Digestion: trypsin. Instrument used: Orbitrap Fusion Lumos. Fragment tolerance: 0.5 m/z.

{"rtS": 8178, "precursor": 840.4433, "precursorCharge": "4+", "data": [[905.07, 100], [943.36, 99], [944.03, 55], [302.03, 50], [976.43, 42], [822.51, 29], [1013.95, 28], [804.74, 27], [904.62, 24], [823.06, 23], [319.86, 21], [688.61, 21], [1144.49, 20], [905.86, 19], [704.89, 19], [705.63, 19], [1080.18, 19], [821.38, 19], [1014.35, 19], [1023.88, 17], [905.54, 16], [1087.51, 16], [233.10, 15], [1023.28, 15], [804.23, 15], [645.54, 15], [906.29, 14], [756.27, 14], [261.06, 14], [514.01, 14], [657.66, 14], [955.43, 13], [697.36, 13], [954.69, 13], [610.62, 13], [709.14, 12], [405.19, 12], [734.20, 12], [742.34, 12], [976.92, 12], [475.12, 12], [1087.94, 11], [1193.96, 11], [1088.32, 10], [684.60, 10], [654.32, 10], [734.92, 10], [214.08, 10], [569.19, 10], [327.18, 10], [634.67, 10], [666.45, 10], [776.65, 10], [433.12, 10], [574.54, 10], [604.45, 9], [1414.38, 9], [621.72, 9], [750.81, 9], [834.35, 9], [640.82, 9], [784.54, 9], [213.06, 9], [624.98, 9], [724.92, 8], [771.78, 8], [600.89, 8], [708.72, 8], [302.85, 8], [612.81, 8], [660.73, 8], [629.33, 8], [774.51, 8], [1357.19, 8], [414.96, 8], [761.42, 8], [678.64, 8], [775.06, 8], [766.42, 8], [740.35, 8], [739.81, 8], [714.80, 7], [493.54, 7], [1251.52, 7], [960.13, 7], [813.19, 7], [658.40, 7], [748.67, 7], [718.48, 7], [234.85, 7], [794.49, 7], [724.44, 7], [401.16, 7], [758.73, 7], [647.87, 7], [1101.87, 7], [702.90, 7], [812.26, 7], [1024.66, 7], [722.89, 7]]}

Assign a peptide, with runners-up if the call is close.
  ATFIVDPDNVIQHVSVNNLNVGRNPEEVLR, 99%

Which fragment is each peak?
| m/z | ion |
|---|---|
| 905.07 | y24+++ |
| 943.36 | y25+++ |
| 302.03 | b3-H2O |
| 976.43 | y26+++ |
| 1144.49 | y20++ |
| 1023.88 | y18++ |
| 645.54 | y5 |
| 955.43 | b9-H2O or y17++ |
| 742.34 | y6 |
| 1193.96 | y21++ |
| 433.12 | b4 |
| 1414.38 | y25++ |
| 834.35 | y22+++ |
| 629.33 | b6-H2O |
| 724.44 | y6-H2O |

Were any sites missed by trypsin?
The enzyme failed to cut after R23, giving a count of 1.